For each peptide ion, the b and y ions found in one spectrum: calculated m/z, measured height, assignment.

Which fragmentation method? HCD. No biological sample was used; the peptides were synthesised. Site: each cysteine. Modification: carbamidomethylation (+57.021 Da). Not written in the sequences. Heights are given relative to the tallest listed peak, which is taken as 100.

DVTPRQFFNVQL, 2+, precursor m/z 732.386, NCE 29
mass 132.102 height 8 id y1
mass 215.103 height 62 id b2
mass 260.160 height 79 id y2
mass 316.150 height 38 id b3
mass 359.229 height 12 id y3
mass 422.719 height 3 id b7 2+
mass 496.253 height 11 id b8 2+
mass 553.275 height 52 id b9 2+
mass 569.304 height 6 id b5
mass 574.814 height 5 id y9 2+
mass 602.809 height 48 id b10 2+
mass 620.340 height 2 id y5
mass 625.338 height 2 id y10 2+
mass 666.838 height 5 id b11 2+
mass 697.363 height 10 id b6
mass 844.431 height 30 id b7
mass 991.500 height 43 id b8
mass 1105.542 height 100 id b9
mass 1148.621 height 26 id y9
mass 1204.611 height 96 id b10
mass 1249.669 height 4 id y10
mass 1332.670 height 5 id b11

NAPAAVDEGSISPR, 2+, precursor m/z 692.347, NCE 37
mass 175.119 height 6 id y1
mass 186.087 height 19 id b2
mass 272.172 height 16 id y2
mass 283.140 height 21 id b3
mass 354.177 height 6 id b4
mass 359.204 height 18 id y3
mass 425.214 height 5 id b5
mass 472.288 height 7 id y4
mass 524.283 height 2 id b6
mass 559.320 height 9 id y5
mass 599.807 height 15 id y12 2+
mass 616.341 height 50 id y6
mass 745.384 height 69 id y7
mass 860.411 height 100 id y8
mass 959.479 height 60 id y9
mass 1030.516 height 70 id y10
mass 1101.553 height 44 id y11
mass 1198.606 height 41 id y12

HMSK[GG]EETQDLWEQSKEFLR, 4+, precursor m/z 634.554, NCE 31
mass 175.119 height 14 id y1
mass 269.107 height 32 id b2
mass 288.203 height 4 id y2
mass 299.642 height 3 id b4 2+
mass 346.708 height 3 id y5 2+
mass 356.139 height 4 id b3
mass 364.163 height 10 id b5 2+
mass 390.224 height 5 id y6 2+
mass 428.685 height 13 id b6 2+
mass 435.271 height 14 id y3
mass 454.253 height 8 id y7 2+
mass 479.208 height 14 id b7 2+
mass 518.775 height 19 id y8 2+
mass 543.238 height 7 id b8 2+
mass 560.618 height 4 id y13 3+
mass 564.314 height 29 id y4
mass 598.277 height 6 id b4
mass 600.751 height 14 id b9 2+
mass 611.814 height 68 id y9 2+
mass 657.293 height 5 id b10 2+
mass 668.356 height 46 id y10 2+
mass 692.409 height 9 id y5
mass 725.870 height 100 id y11 2+
mass 727.319 height 13 id b5
mass 756.369 height 12 id y17 3+
mass 779.441 height 26 id y6
mass 789.899 height 47 id y12 2+
mass 800.050 height 4 id y18 3+
mass 814.854 height 4 id b12 2+
mass 840.423 height 43 id y13 2+
mass 856.362 height 15 id b6
mass 904.944 height 16 id y14 2+
mass 907.500 height 20 id y7
mass 957.409 height 4 id b7
mass 969.466 height 10 id y15 2+
mass 1036.542 height 23 id y8
mass 1222.621 height 10 id y9

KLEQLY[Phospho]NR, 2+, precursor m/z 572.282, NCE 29
mass 175.119 height 9 id y1
mass 242.186 height 19 id b2
mass 289.162 height 6 id y2
mass 323.141 height 1 id y4 2+
mass 371.229 height 19 id b3
mass 387.171 height 1 id y5 2+
mass 451.692 height 1 id y6 2+
mass 499.287 height 4 id b4
mass 508.234 height 4 id y7 2+
mass 532.192 height 33 id y3
mass 612.372 height 7 id b5
mass 645.276 height 43 id y4
mass 773.334 height 18 id y5
mass 855.401 height 4 id b6
mass 902.377 height 93 id y6
mass 969.444 height 5 id b7
mass 1015.461 height 100 id y7

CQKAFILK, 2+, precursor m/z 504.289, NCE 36
mass 147.113 height 100 id y1
mass 260.197 height 57 id y2
mass 289.096 height 37 id b2
mass 318.152 height 5 id b5 2+
mass 373.281 height 11 id y3
mass 417.191 height 10 id b3
mass 431.236 height 3 id b7 2+
mass 488.229 height 26 id b4
mass 520.349 height 13 id y4
mass 591.386 height 28 id y5
mass 635.297 height 46 id b5
mass 719.481 height 28 id y6
mass 748.381 height 32 id b6
mass 847.540 height 3 id y7
mass 861.465 height 4 id b7

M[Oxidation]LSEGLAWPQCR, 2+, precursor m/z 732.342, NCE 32
mass 175.119 height 6 id y1
mass 261.127 height 31 id b2
mass 335.150 height 5 id y2
mass 348.159 height 8 id b3
mass 463.208 height 3 id y3
mass 477.201 height 2 id b4
mass 534.223 height 4 id b5
mass 560.261 height 100 id y4
mass 647.307 height 2 id b6
mass 718.344 height 3 id b7
mass 746.340 height 45 id y5
mass 817.377 height 44 id y6
mass 904.423 height 2 id b8
mass 930.461 height 12 id y7
mass 987.483 height 42 id y8
mass 1116.526 height 24 id y9
mass 1203.557 height 54 id y10
mass 1316.642 height 3 id y11

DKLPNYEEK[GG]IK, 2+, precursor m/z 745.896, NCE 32
mass 147.113 height 5 id y1
mass 244.129 height 27 id b2
mass 260.197 height 4 id y2
mass 357.213 height 34 id b3
mass 502.335 height 8 id y3
mass 567.793 height 18 id y8 2+
mass 624.335 height 7 id y9 2+
mass 631.377 height 6 id y4
mass 688.383 height 2 id y10 2+
mass 760.420 height 7 id y5
mass 923.483 height 10 id y6
mass 989.457 height 5 id b8
mass 1037.526 height 9 id y7
mass 1134.579 height 100 id y8
mass 1231.595 height 2 id b9
mass 1247.663 height 9 id y9

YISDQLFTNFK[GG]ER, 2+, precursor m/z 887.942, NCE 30
mass 175.119 height 10 id y1
mass 277.155 height 29 id b2
mass 304.162 height 9 id y2
mass 364.187 height 7 id b3
mass 479.214 height 7 id b4
mass 546.299 height 13 id y3
mass 607.272 height 13 id b5
mass 648.838 height 1 id y9 2+
mass 693.368 height 17 id y4
mass 720.356 height 7 id b6
mass 749.868 height 4 id y11 2+
mass 806.410 height 2 id y12 2+
mass 807.411 height 29 id y5
mass 867.425 height 2 id b7
mass 908.458 height 68 id y6
mass 1055.527 height 100 id y7
mass 1168.611 height 39 id y8
mass 1296.670 height 13 id y9
mass 1411.696 height 9 id y10
mass 1498.729 height 30 id y11

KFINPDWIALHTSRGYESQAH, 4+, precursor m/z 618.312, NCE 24
mass 156.077 height 50 id y1
mass 276.171 height 7 id b2
mass 389.255 height 7 id b3
mass 424.862 height 21 id y11 3+
mass 451.232 height 7 id b7 2+
mass 462.557 height 14 id y12 3+
mass 486.236 height 21 id y13 3+
mass 503.298 height 7 id b4
mass 543.293 height 7 id b9 2+
mass 568.260 height 29 id y10 2+
mass 585.957 height 21 id y15 3+
mass 636.789 height 71 id y11 2+
mass 656.650 height 50 id y17 3+
mass 693.331 height 43 id y12 2+
mass 694.664 height 29 id y18 3+
mass 715.377 height 36 id b6
mass 728.850 height 100 id y13 2+
mass 732.359 height 14 id y19 3+
mass 748.711 height 14 id b19 3+
mass 772.390 height 21 id b20 3+
mass 781.382 height 29 id y20 3+
mass 785.392 height 21 id y14 2+
mass 878.432 height 14 id y15 2+
mass 901.457 height 29 id b7
mass 984.472 height 29 id y17 2+
mass 1041.493 height 7 id y18 2+

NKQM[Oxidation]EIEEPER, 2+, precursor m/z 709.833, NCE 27
mass 175.119 height 23 id y1
mass 243.145 height 68 id b2
mass 304.162 height 4 id y2
mass 371.204 height 45 id b3
mass 401.214 height 89 id y3
mass 518.239 height 13 id b4
mass 530.257 height 51 id y4
mass 588.764 height 21 id y9 2+
mass 647.282 height 15 id b5
mass 652.811 height 62 id y10 2+
mass 659.299 height 60 id y5
mass 760.366 height 17 id b6
mass 772.384 height 47 id y6
mass 889.408 height 17 id b7
mass 901.426 height 38 id y7
mass 1018.451 height 34 id b8
mass 1048.462 height 74 id y8
mass 1176.520 height 100 id y9
mass 1244.546 height 11 id b10

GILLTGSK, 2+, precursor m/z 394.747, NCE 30
mass 147.113 height 10 id y1
mass 171.113 height 26 id b2
mass 234.145 height 10 id y2
mass 284.197 height 9 id b3
mass 291.166 height 18 id y3
mass 309.695 height 2 id y6 2+
mass 392.214 height 56 id y4
mass 505.298 height 47 id y5
mass 618.382 height 100 id y6

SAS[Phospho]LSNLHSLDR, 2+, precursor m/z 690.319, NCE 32
mass 159.076 height 10 id b2
mass 175.119 height 36 id y1
mass 290.146 height 9 id y2
mass 326.075 height 7 id b3
mass 370.706 height 2 id y6 2+
mass 403.230 height 12 id y3
mass 427.728 height 9 id y7 2+
mass 471.244 height 18 id y8 2+
mass 490.262 height 64 id y4
mass 527.786 height 37 id y9 2+
mass 611.285 height 6 id y10 2+
mass 627.321 height 91 id y5
mass 740.405 height 32 id y6
mass 753.318 height 1 id b7
mass 854.448 height 41 id y7
mass 890.377 height 1 id b8
mass 941.480 height 100 id y8
mass 1054.564 height 40 id y9